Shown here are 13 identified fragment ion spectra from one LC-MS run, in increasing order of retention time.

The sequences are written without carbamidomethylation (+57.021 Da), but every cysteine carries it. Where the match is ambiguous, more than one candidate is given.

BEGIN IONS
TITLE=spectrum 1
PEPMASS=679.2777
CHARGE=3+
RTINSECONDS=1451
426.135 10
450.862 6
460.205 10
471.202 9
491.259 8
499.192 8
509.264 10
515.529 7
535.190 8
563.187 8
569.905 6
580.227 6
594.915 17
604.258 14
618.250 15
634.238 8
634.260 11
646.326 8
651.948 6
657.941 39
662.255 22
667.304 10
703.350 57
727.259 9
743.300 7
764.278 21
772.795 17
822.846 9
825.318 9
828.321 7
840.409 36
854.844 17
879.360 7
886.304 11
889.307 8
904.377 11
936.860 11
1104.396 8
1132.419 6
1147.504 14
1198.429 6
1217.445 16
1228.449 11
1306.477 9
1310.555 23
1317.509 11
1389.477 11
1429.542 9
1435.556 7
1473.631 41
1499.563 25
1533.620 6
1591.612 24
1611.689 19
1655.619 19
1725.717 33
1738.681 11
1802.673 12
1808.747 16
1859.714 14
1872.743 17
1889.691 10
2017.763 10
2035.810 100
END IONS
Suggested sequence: YM(+15.99)DHYYCFHGHQFSK (almost certain)
PTMs: oxidation on M2
Theoretical neutral mass: 2034.8141 Da
Error: -1.4 ppm
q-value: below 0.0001
Peak labels: b(3)+ 426.14, int. HGHQ 460.21, y(4)-H2O+ 491.26, b(4)-CH4SO+ 499.19, y(4)+ 509.26, a(4)+ 535.19, b(4)+ 563.19, y(5)+ 646.33, parent-CH4SO+++ 657.94, b(5)-CH4SO+ 662.26, y(6)+ 703.35, b(11)++ 764.28, b(6)-CH4SO+ 825.32, b(12)++ 828.32, y(7)+ 840.41, y(13)-NH3++ 854.84, b(6)+ 889.31, b(14)-NH3++ 936.86, b(8)-CH4SO+ 1132.42, y(9)+ 1147.50, y(10)+ 1310.56, y(11)+ 1473.63, b(12)-CH4SO+ 1591.61, b(12)+ 1655.62, y(13)+ 1725.72, b(13)-CH4SO+ 1738.68, b(13)+ 1802.67, y(14)-CH4SO+ 1808.75, y(14)+ 1872.74, b(14)+ 1889.69, parent+ 2035.81

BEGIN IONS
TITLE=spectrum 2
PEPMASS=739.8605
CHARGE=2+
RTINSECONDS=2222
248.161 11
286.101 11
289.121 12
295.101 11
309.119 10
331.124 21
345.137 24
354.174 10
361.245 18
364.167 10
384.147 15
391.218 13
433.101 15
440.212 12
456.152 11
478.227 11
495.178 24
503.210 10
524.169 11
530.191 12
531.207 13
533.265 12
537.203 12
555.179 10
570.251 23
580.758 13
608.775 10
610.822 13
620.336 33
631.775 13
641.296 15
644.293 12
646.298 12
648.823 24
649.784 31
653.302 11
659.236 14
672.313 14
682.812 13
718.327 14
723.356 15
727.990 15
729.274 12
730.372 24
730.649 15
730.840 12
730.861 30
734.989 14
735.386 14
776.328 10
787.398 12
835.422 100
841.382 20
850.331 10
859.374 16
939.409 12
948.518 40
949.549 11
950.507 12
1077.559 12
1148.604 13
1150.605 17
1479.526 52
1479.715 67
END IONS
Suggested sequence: GEGSAELTNQMITK (almost certain)
PTMs: none
Theoretical neutral mass: 1477.7083 Da
Error: -1.2 ppm
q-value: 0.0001
Peak labels: y(2)+ 248.16, b(4)+ 331.12, y(3)+ 361.25, b(5)-H2O+ 384.15, a(6)+ 503.21, b(6)+ 531.21, y(5)+ 620.34, b(7)+ 644.29, parent-H2O++ 730.86, y(7)+ 835.42, b(9)-H2O+ 841.38, b(9)+ 859.37, y(8)+ 948.52, y(9)+ 1077.56, y(10)+ 1148.60

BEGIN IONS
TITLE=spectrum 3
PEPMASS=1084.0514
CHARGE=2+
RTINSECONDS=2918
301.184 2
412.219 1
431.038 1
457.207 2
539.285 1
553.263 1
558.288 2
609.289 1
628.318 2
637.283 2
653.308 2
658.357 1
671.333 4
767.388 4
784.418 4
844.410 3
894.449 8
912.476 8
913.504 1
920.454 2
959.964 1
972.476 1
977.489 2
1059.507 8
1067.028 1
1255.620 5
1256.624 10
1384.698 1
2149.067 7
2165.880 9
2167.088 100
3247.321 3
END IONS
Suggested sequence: TLLNNDIQPVSQNTAQEPGK (highly likely)
PTMs: none
Theoretical neutral mass: 2166.0917 Da
Error: -1.6 ppm
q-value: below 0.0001
Peak labels: y(3)+ 301.18, y(4)-H2O+ 412.22, int. LNND 457.21, b(5)-NH3+ 539.29, y(5)+ 558.29, y(12)++ 628.32, b(6)+ 671.33, b(7)-NH3+ 767.39, b(7)+ 784.42, y(8)+ 844.41, b(8)+ 912.48, y(17)++ 920.45, y(9)+ 972.48, y(10)+ 1059.51, y(12)+ 1255.62, parent+ 2167.09

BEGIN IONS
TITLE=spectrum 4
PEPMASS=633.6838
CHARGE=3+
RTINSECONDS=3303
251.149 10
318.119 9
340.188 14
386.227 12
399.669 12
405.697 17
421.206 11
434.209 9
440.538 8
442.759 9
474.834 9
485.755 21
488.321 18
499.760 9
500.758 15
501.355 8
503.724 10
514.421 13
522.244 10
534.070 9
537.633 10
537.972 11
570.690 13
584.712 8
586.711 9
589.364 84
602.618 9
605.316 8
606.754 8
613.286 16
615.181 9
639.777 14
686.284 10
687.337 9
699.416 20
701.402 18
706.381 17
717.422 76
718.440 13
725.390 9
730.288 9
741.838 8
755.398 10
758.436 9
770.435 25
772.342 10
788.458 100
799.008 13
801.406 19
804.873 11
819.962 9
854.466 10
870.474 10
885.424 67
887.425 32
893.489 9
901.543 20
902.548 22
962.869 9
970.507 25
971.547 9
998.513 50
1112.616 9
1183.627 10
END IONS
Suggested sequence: LECRPTAGILAQTTVIR (highly likely)
PTMs: only the fixed ones
Theoretical neutral mass: 1898.0408 Da
Error: -5.9 ppm
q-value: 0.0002
Peak labels: y(7)-NH3++ 386.23, b(7)-H2O++ 405.70, b(8)-H2O++ 434.21, y(8)-NH3++ 442.76, y(4)+ 488.32, b(9)++ 499.76, y(5)+ 589.36, y(6)-H2O+ 699.42, b(13)++ 706.38, y(6)+ 717.42, y(7)+ 788.46, y(15)-H2O++ 819.96, b(16)-NH3++ 854.47, b(8)+ 885.42, y(16)++ 893.49, y(8)+ 901.54, y(8)+ isotope 902.55, b(9)+ 998.51

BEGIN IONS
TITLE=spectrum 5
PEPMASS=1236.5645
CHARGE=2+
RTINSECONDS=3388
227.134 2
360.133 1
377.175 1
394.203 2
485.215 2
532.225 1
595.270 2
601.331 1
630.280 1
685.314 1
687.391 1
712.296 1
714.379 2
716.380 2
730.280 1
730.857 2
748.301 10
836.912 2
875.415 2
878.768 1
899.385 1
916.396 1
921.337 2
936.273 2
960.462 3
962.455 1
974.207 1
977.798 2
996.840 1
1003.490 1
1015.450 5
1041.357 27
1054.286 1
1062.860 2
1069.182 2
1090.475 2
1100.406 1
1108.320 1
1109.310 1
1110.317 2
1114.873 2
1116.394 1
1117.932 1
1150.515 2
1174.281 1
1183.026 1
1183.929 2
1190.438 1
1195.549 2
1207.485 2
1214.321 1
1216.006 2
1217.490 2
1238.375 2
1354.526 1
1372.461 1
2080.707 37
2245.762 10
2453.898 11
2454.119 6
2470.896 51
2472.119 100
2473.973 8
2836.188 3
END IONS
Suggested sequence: ATETETDPAVGDPEVTEEEISPR (highly likely)
PTMs: none
Theoretical neutral mass: 2471.1187 Da
Error: -1.7 ppm
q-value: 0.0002
Peak labels: b(5)+ 532.23, y(5)+ 601.33, b(7)-H2O+ 730.28, b(7)+ 748.30, b(9)+ 916.40, y(8)+ 960.46, y(18)-NH3++ 962.46, b(10)+ 1015.45, y(21)++ 1150.52, parent+ 2472.12

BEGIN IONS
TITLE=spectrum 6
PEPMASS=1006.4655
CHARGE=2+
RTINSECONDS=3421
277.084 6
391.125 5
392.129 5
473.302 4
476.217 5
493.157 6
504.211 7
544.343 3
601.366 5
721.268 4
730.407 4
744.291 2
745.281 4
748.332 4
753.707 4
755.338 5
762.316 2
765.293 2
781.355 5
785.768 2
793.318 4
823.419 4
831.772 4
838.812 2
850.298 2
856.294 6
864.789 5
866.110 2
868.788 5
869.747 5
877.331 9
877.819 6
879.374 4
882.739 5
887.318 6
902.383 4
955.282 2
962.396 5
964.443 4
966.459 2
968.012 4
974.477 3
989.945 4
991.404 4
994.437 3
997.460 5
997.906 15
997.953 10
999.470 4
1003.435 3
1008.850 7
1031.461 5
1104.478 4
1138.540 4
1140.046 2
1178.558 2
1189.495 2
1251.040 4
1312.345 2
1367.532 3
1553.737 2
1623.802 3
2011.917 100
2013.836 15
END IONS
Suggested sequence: NM(+15.99)EIGNSLYDEEGANIVK (highly likely)
PTMs: oxidation on M2
Theoretical neutral mass: 2010.9204 Da
Error: -2.0 ppm
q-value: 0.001
Peak labels: b(3)+ 391.13, y(4)+ 473.30, a(4)+ 476.22, b(4)+ 504.21, y(5)+ 544.34, y(6)+ 601.37, y(7)+ 730.41, b(7)-H2O+ 744.29, b(7)-NH3+ 745.28, y(9)+ 974.48, parent-H2O++ 997.46, parent-NH3++ 997.95, parent+ 2011.92

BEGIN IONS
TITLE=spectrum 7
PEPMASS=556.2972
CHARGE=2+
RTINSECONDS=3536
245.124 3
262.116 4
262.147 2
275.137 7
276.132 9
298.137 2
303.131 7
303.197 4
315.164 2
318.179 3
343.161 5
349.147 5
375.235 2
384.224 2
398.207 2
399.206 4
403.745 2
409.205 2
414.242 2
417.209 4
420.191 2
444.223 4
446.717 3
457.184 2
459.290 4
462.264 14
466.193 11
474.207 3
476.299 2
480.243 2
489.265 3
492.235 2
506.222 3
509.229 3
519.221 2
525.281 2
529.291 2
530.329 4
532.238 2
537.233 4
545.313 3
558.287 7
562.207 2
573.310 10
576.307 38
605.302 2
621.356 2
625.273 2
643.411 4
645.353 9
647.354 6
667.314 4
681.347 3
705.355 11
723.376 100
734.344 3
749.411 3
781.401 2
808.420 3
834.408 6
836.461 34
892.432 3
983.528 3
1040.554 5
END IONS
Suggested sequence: AGFIFNSISR (almost certain)
PTMs: none
Theoretical neutral mass: 1110.5822 Da
Error: -2.1 ppm
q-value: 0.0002
Peak labels: y(2)-NH3+ 245.12, int. FN 262.12, y(2)+ 262.15, b(3)+ 276.13, int. NSI 315.16, int. GFI 318.18, int. FNS 349.15, y(3)+ 375.24, y(4)+ 462.26, y(5)+ 576.31, y(6)-H2O+ 705.36, y(6)+ 723.38, y(7)+ 836.46, y(8)+ 983.53, y(9)+ 1040.55

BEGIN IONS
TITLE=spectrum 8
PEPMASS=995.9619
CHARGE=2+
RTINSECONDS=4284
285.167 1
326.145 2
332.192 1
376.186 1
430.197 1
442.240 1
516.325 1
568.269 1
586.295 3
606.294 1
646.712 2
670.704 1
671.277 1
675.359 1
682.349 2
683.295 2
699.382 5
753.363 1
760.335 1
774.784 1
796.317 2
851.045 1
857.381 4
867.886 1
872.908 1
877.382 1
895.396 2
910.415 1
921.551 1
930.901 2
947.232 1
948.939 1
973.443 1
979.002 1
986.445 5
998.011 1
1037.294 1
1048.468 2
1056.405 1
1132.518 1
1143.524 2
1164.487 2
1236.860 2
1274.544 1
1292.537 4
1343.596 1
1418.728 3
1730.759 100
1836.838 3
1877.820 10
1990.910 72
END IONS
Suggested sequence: LFPNNIEDEEDCLNIR (highly likely)
PTMs: only the fixed ones
Theoretical neutral mass: 1989.9102 Da
Error: -0.5 ppm
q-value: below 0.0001
Peak labels: int. PNN 326.15, int. PNNIE 568.27, b(5)+ 586.30, y(5)+ 675.36, b(6)-NH3+ 682.35, int. PNNIED 683.30, b(6)+ 699.38, y(12)++ 760.34, y(15)-NH3++ 930.90, y(8)+ 1048.47, y(10)+ 1292.54, y(14)+ 1730.76, y(15)+ 1877.82, parent+ 1990.91

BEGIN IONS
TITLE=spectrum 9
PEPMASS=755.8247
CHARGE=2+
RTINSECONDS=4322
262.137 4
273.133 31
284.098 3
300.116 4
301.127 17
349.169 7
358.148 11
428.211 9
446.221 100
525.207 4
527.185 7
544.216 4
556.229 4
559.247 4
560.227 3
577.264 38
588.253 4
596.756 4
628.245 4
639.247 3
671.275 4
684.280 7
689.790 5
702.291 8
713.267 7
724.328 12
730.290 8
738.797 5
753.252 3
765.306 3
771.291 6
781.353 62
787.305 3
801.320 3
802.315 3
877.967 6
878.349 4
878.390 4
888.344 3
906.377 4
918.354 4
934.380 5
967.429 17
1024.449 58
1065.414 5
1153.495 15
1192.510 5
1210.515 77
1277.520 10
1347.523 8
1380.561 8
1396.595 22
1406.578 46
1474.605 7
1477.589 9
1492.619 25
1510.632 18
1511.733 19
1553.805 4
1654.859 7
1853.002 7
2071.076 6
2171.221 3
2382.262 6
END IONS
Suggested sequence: NWGEGWGFMPSDK (almost certain)
PTMs: none
Theoretical neutral mass: 1509.6347 Da
Error: +0.1 ppm
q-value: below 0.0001
Peak labels: y(2)+ 262.14, a(2)+ 273.13, b(2)-NH3+ 284.10, int. PSD 300.12, b(2)+ 301.13, y(3)+ 349.17, b(3)+ 358.15, y(4)-H2O+ 428.21, y(4)+ 446.22, b(5)-NH3+ 527.19, b(5)+ 544.22, y(5)-H2O+ 559.25, y(5)-NH3+ 560.23, y(5)+ 577.26, y(11)-H2O++ 596.76, y(12)-H2O++ 689.79, a(6)+ 702.29, b(6)-NH3+ 713.27, y(6)+ 724.33, b(6)+ 730.29, y(7)+ 781.35, b(7)+ 787.31, b(8)+ 934.38, y(8)+ 967.43, y(9)+ 1024.45, b(9)+ 1065.41, y(10)+ 1153.50, y(11)-H2O+ 1192.51, y(11)+ 1210.52, y(12)+ 1396.60, parent+ 1510.63

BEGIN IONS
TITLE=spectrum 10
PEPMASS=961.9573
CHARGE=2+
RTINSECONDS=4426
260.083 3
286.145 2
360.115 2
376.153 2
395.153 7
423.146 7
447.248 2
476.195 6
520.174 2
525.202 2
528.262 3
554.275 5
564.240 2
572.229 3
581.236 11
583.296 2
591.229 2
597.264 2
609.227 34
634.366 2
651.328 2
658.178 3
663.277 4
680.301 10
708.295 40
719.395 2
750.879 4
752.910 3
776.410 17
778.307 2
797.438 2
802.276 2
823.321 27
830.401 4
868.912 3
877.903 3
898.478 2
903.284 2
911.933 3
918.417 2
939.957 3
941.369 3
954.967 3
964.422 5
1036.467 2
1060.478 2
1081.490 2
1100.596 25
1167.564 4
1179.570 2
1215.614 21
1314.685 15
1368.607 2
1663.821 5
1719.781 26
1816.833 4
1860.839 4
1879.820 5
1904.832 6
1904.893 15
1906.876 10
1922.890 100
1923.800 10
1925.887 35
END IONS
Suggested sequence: SGDYWVDPNLGSSVDAIK (highly likely)
PTMs: none
Theoretical neutral mass: 1921.9058 Da
Error: -3.0 ppm
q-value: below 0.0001
Peak labels: b(3)+ 260.08, a(4)+ 395.15, b(4)+ 423.15, int. DYWV 564.24, a(5)+ 581.24, b(5)+ 609.23, a(6)+ 680.30, b(6)+ 708.30, y(7)+ 719.40, y(14)++ 750.88, y(8)+ 776.41, b(7)+ 823.32, y(11)+ 1100.60, y(12)+ 1215.61, y(13)+ 1314.69, y(15)+ 1663.82, parent+ 1922.89

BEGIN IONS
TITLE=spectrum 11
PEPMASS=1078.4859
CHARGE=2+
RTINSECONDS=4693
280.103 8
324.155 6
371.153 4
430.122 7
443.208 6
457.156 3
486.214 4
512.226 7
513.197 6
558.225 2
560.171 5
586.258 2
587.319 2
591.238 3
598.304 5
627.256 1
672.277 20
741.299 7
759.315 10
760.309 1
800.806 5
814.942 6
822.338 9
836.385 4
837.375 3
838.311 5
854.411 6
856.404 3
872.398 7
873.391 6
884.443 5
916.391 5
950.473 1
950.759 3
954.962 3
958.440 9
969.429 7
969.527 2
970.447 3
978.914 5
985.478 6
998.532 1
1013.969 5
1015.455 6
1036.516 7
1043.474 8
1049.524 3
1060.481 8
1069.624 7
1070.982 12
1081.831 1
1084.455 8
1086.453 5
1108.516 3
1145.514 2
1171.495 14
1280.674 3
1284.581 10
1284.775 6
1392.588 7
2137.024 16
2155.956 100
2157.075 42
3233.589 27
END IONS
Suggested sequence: ASDPETASLLSDDFLECASK (highly likely)
PTMs: only the fixed ones
Theoretical neutral mass: 2154.9627 Da
Error: -2.5 ppm
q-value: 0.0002
Peak labels: b(4)+ 371.15, y(10)++ 586.26, b(7)+ 672.28, b(8)-H2O+ 741.30, b(8)+ 759.32, y(7)-H2O+ 836.39, y(7)-NH3+ 837.38, y(7)+ 854.41, b(9)+ 872.40, y(8)+ 969.43, b(10)+ 985.48, y(9)+ 1084.46, y(10)+ 1171.50, y(11)+ 1284.58, parent+ 2155.96

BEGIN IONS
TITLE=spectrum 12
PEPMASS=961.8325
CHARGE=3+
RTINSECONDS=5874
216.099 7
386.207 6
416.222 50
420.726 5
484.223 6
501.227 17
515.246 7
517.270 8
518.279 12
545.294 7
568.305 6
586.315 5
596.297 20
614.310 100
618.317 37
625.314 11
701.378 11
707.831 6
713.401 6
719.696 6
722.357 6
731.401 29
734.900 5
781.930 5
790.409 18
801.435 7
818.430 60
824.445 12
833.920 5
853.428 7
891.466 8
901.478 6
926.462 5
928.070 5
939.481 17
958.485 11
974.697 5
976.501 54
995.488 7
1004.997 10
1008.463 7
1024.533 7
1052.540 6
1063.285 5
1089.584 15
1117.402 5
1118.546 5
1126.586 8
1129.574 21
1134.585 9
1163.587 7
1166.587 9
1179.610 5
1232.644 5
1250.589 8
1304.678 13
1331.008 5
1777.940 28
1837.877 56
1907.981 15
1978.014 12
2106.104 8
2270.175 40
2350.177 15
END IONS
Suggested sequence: VGSAADIPLDIGELDLSQLSASLTTPSGR (highly likely)
PTMs: none
Theoretical neutral mass: 2882.4873 Da
Error: -4.0 ppm
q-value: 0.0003
Peak labels: int. SQ 216.10, y(4)+ 416.22, b(6)+ 501.23, y(5)+ 517.27, y(11)++ 545.29, a(7)+ 586.32, b(7)-H2O+ 596.30, b(7)+ 614.31, y(6)+ 618.32, int. PLDIGE 625.31, y(7)+ 731.40, y(8)+ 818.43, b(9)+ 824.45, b(10)+ 939.48, y(10)-H2O+ 958.49, y(10)+ 976.50, y(11)+ 1089.58, y(22)-H2O++ 1126.59, y(13)+ 1304.68, b(19)+ 1907.98, y(22)+ 2270.18, b(24)-NH3+ 2350.18

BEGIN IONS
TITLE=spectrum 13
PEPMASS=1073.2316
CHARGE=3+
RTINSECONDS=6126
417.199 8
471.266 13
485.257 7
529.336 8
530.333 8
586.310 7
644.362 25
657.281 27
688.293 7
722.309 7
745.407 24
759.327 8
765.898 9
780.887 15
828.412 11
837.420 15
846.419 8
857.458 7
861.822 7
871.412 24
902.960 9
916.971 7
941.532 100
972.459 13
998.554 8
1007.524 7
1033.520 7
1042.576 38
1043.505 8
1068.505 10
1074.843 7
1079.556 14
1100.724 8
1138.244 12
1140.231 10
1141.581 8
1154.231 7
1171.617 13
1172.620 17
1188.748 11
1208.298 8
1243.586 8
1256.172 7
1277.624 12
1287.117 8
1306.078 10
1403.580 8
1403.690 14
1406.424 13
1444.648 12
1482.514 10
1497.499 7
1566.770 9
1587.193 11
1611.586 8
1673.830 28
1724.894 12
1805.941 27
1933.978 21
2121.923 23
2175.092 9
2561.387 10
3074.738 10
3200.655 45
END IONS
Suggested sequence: GGVNDDVTITAYITASLLELETPVTDPVVSK (highly likely)
PTMs: none
Theoretical neutral mass: 3216.6653 Da
Error: +2.4 ppm
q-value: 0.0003
Peak labels: y(9)++ 471.27, int. LELE 485.26, y(5)+ 529.34, y(11)++ 586.31, y(6)+ 644.36, b(7)+ 657.28, y(7)+ 745.41, b(9)+ 871.41, y(9)+ 941.53, b(10)+ 972.46, y(10)+ 1042.58, b(11)+ 1043.51, y(11)+ 1171.62, y(11)+ isotope 1172.62, b(17)-H2O+ 1673.83, b(19)+ 1933.98, y(24)+ 2561.39

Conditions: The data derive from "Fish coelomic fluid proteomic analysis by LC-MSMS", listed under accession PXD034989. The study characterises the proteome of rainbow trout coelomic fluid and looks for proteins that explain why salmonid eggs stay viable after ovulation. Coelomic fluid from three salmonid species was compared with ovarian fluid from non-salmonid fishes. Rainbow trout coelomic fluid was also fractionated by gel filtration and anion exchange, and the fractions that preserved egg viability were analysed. The digestion used trypsin. MS/MS acquired on timsTOF Pro.